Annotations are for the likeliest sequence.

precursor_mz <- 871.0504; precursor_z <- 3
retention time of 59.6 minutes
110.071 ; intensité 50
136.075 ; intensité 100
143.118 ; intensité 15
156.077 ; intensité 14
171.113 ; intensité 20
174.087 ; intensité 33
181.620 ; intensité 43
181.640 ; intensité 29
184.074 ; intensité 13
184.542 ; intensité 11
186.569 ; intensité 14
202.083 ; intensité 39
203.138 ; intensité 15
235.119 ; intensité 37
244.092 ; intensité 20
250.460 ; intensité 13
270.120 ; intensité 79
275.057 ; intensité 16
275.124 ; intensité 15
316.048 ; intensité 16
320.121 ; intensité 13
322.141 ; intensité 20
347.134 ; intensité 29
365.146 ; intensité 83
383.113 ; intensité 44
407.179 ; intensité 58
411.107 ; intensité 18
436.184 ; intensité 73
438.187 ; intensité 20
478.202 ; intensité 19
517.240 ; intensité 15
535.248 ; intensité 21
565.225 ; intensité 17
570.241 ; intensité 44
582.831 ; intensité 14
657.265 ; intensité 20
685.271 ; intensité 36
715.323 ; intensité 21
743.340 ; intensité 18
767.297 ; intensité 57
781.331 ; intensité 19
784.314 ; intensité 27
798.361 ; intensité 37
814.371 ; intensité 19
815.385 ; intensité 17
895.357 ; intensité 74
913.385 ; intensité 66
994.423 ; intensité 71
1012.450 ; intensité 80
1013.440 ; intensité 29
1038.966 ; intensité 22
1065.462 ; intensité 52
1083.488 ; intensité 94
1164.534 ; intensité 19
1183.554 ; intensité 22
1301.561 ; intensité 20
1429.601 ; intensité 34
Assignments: 270.120 y2 +HN, 407.179 y3 +H, 570.241 y4 +Y, 685.271 y5 +D, 798.361 y6 +I, 913.385 y7 +D, 1083.488 y9 +AV, 1038.966 y18++, 202.083 b2 +NS, 365.146 b3 +Y, 436.184 b4 +A, 535.248 b5 +V, 1012.450 b9, 1429.601 b13, 781.331 y6-NH3, 184.074 b2-H2O, 347.134 b3-H2O, 517.240 b5-H2O, 174.087 a2, 143.118 internal AV-CO, 171.113 internal AV, 235.119 internal PH, 244.092 internal NE, 275.124 internal HH, 322.141 internal SYA, 438.187 internal YHH, 478.202 internal PHNE, 110.071 imm. H, 136.075 imm. Y
Match: NSYAVPHNESSDQVAVDIDYHHN - 0.99
Modified residues: none
Formula: C111H159N33O41
Observed mass: 2610.129 Da

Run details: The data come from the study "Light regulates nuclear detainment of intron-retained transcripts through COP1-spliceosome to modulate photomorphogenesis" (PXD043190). Organism of origin: Arabidopsis thaliana. Conditions of this sample: genotype: DCS1 overexpression (YFP tag); treatment: immunoprecipitation bait DCS1 (YFP tag). The sample was digested using trypsin. The mass spectrometer used was Orbitrap Fusion, with HCD as the fragmentation method.